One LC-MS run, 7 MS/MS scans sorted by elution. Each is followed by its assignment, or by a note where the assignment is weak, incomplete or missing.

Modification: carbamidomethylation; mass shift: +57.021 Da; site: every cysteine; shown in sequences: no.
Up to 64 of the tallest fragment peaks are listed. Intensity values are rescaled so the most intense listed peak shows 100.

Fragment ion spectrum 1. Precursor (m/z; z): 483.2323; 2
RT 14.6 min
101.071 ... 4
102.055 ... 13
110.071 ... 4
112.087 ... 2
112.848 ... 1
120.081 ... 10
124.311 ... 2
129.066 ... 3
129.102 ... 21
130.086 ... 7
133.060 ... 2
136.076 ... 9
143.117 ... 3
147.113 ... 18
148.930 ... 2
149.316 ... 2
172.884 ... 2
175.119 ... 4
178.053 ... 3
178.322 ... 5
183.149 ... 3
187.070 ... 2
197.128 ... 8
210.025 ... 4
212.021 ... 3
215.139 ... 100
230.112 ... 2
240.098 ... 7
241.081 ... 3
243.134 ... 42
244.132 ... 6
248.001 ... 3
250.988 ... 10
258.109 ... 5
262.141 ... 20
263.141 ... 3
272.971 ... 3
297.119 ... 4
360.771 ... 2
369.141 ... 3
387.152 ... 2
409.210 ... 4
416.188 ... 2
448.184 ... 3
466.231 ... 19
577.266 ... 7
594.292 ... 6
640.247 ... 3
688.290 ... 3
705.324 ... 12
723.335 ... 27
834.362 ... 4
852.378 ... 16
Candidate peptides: {"LEEQGFDK": 0.99}
Peak assignments: 147.113 (y1) | 262.141 (y2) | 409.210 (y3) | 466.231 (y4) | 594.292 (y5) | 723.335 (y6) | 852.378 (y7) | 243.134 (b2) | 129.102 (y1-H2O) | 130.086 (y1-NH3) | 244.132 (y2-H2O) | 577.266 (y5-NH3) | 705.324 (y6-H2O) | 834.362 (y7-H2O) | 215.139 (a2) | 230.112 (internal EQ-CO) | 240.098 (internal EQ-H2O) | 258.109 (internal EQ) | 369.141 (internal EEQ-H2O) | 387.152 (internal EEQ) | 448.184 (internal QGFD) | 101.071 (Q immonium) | 102.055 (E immonium) | 120.081 (F immonium)

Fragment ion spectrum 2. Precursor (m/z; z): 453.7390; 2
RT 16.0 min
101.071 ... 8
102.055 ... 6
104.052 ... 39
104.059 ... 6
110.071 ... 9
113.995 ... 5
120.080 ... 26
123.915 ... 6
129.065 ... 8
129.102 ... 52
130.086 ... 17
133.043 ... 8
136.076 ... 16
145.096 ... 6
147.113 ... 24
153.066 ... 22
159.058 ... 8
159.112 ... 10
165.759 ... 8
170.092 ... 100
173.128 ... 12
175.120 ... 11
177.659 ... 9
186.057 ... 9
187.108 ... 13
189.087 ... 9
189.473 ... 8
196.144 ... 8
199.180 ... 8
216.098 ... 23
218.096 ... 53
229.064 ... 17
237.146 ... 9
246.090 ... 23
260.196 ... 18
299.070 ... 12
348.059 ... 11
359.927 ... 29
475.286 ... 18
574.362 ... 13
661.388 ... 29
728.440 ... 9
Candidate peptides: {"NMSVSQLK": 0.90}
Peak assignments: 147.113 (y1) | 260.196 (y2) | 475.286 (y4) | 661.388 (y6) | 246.090 (b2) | 129.102 (y1-H2O) | 130.086 (y1-NH3) | 229.064 (b2-NH3) | 218.096 (a2) | 101.071 (Q immonium) | 104.052 (M immonium)

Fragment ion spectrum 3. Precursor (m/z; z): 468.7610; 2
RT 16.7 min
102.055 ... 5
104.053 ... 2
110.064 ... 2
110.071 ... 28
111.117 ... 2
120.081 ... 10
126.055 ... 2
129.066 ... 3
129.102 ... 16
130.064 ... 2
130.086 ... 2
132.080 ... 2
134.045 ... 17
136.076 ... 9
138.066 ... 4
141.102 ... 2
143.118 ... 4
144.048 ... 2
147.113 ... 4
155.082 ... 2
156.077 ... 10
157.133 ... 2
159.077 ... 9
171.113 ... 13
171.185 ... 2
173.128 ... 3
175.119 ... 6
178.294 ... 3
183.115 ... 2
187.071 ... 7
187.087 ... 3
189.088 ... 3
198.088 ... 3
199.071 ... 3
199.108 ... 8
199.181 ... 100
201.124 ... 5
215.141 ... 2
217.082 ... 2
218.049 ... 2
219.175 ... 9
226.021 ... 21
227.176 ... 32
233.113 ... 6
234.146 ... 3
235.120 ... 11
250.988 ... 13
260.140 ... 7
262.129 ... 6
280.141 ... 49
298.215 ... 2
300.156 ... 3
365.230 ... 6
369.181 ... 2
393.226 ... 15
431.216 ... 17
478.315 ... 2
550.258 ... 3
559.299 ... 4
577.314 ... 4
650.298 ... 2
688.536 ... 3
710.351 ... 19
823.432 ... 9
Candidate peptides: no confident match

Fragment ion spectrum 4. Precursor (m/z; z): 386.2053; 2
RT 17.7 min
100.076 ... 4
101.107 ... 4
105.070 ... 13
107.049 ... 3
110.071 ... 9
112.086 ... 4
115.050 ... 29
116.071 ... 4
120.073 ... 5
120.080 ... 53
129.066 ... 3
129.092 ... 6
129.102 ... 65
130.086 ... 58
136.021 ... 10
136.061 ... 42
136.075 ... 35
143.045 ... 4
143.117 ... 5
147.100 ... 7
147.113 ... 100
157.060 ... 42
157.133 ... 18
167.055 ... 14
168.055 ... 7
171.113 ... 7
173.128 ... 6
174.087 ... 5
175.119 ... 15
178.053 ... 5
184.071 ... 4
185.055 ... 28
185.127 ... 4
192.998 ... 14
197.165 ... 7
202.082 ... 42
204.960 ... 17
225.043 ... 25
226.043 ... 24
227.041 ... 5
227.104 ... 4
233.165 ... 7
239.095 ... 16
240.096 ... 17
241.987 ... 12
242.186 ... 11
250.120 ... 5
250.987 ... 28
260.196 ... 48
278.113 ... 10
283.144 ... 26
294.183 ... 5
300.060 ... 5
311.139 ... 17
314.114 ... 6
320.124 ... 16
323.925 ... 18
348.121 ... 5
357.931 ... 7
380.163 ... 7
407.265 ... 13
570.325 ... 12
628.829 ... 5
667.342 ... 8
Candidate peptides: unassigned

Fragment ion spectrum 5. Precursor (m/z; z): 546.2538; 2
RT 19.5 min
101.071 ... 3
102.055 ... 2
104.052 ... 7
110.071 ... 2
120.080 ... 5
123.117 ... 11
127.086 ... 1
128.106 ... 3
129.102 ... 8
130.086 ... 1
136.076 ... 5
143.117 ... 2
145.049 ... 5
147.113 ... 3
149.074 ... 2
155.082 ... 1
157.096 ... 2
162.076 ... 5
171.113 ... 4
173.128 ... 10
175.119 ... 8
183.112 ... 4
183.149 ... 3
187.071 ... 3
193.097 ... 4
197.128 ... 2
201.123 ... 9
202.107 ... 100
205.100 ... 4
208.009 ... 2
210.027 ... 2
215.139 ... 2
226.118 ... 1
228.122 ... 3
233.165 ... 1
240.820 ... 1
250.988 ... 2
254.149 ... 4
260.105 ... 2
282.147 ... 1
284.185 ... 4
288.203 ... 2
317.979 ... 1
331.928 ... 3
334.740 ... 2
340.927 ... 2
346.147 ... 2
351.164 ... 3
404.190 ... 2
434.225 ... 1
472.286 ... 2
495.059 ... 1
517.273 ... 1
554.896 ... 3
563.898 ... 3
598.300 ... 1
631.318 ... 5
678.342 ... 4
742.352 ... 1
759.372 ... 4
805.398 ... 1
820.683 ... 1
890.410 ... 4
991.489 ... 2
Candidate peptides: unassigned

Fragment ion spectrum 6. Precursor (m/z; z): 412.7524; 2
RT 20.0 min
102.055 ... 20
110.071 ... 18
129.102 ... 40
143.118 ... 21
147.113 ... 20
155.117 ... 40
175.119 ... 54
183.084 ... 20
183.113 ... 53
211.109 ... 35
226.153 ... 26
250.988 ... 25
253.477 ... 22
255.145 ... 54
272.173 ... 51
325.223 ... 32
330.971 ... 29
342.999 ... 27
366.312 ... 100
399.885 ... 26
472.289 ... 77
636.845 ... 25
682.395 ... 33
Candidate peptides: no reliable match

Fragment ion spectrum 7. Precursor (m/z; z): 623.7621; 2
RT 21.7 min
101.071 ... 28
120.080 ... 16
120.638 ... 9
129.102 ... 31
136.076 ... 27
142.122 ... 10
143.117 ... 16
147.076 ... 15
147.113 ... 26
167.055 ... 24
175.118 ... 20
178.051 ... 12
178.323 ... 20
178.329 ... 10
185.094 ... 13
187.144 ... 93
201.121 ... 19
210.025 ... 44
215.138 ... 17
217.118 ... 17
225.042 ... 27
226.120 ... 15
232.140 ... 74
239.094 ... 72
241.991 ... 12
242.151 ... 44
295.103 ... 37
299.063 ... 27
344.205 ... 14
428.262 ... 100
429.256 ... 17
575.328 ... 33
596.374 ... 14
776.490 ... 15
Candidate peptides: not identified

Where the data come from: Organism of origin: Xenopus laevis. Experimental condition: material: egg extract replicating chromatin; fraction: band 10. Proteolysis was carried out with trypsin. The data come from Orbitrap Fusion Lumos.